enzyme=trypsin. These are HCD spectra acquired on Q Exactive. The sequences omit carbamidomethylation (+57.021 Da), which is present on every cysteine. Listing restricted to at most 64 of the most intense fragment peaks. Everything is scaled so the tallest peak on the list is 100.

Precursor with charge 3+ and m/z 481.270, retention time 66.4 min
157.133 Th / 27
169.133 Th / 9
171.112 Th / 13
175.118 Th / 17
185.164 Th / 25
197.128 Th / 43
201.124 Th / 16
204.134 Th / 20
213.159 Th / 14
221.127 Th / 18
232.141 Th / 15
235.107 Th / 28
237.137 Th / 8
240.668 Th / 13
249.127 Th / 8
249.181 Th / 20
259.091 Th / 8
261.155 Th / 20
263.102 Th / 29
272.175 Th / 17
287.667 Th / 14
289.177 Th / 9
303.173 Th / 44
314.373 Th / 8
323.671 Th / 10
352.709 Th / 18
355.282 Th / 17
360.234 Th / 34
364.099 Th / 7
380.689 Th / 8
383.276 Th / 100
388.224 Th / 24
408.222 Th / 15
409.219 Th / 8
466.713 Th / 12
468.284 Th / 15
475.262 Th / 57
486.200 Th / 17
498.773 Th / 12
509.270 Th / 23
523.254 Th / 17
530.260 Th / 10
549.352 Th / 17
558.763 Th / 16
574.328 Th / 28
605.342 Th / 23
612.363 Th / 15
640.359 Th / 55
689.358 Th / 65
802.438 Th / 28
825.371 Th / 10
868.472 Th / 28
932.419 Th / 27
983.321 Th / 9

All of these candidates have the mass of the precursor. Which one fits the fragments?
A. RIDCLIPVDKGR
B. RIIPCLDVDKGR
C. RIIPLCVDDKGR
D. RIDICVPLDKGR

B: RIIPCLDVDKGR. b and y ions that find a matching peak: 7 for A, 13 for B, 8 for C and 4 for D.

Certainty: 0.99
Peak annotations:
175.12 → y1
232.14 → y2
240.67 → b4^2
287.67 → y5^2
355.28 → a3
360.23 → y3
383.28 → b3
475.26 → y4
486.20 → internal PCLD
530.26 → y9^2
574.33 → y5
612.36 → a5
640.36 → b5
689.36 → y6
802.44 → y7
868.47 → b7